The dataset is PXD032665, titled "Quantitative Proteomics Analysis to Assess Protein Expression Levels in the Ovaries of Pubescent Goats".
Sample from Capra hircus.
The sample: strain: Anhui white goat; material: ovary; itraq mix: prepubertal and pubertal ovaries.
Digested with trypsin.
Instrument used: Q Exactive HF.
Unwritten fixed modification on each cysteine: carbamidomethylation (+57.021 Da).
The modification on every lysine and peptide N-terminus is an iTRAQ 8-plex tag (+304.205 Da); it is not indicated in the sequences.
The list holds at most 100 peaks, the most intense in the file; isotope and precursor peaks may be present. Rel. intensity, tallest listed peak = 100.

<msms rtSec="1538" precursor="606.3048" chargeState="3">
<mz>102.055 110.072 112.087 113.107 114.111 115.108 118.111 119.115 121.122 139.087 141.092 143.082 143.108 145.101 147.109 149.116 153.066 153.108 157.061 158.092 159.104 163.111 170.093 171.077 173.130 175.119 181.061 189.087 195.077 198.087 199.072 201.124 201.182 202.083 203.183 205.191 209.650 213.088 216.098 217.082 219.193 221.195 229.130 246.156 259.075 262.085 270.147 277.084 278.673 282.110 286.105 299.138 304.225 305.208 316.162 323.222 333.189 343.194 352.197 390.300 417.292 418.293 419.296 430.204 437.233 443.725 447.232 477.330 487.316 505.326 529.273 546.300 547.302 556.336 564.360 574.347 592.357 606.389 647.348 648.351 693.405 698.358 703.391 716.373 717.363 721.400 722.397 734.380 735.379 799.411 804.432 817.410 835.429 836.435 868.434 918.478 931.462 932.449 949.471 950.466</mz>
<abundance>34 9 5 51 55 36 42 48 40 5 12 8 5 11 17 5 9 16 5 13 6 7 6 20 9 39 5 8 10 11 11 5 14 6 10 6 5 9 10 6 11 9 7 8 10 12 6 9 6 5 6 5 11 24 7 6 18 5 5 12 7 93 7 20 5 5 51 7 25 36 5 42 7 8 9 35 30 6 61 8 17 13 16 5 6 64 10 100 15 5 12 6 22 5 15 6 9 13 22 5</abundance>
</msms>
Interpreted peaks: 175.119 y(1) +R, 246.156 y(2) +A, 333.189 y(3) +S, 447.232 y(4) +N, 546.300 y(5) +V, 647.348 y(6) +T, 734.380 y(7) +S, 835.429 y(8) +T, 949.471 y(9) +N, 418.293 b(1) +L, 505.326 b(2) +S, 592.357 b(3) +S, 721.400 b(4) +E, 868.434 b(5) +M(ox), 158.092 y(1)-NH3, 229.130 y(2)-NH3, 316.162 y(3)-NH3, 430.204 y(4)-NH3, 529.273 y(5)-NH3, 716.373 y(7)-H2O, 817.410 y(8)-H2O, 931.462 y(9)-H2O, 932.449 y(9)-NH3, 487.316 b(2)-H2O, 574.347 b(3)-H2O, 703.391 b(4)-H2O, 918.478 b(6)-CH4SO, 390.300 a(1), 477.330 a(2), 564.360 a(3), 693.405 a(4), 171.077 int. TS-H2O, 173.130 int. TV-CO, 189.087 int. TS, 198.087 int. NT-H2O, 199.072 int. SE-H2O, 201.124 int. TV, 202.083 int. NS, 216.098 int. NT, 217.082 int. SE, 259.075 int. EM(ox)-H2O, 262.085 int. M(ox)N, 277.084 int. EM(ox), 102.055 E immonium, 112.087 R-NH3 immonium, 113.107 reporter, 114.111 reporter, 115.108 reporter, 118.111 reporter, 119.115 reporter, 121.122 reporter, 419.296 b(1) iso1, 547.302 y(5) iso1, 648.351 y(6) iso1, 735.379 y(7) iso1, 836.435 y(8) iso1, 950.466 y(9) iso1
Rank 1: LSSEM(ox)NTSTVNSAR 99%
PTMs: oxidation on M5; Formula: C65[13C]7H125N22[15N]O29S; Calculated monoisotopic mass: 1815.8939 Da; Precursor mass error: -0.8 ppm; Bond coverage: 13 of 13; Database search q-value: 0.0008; Residues the ladder does not order: none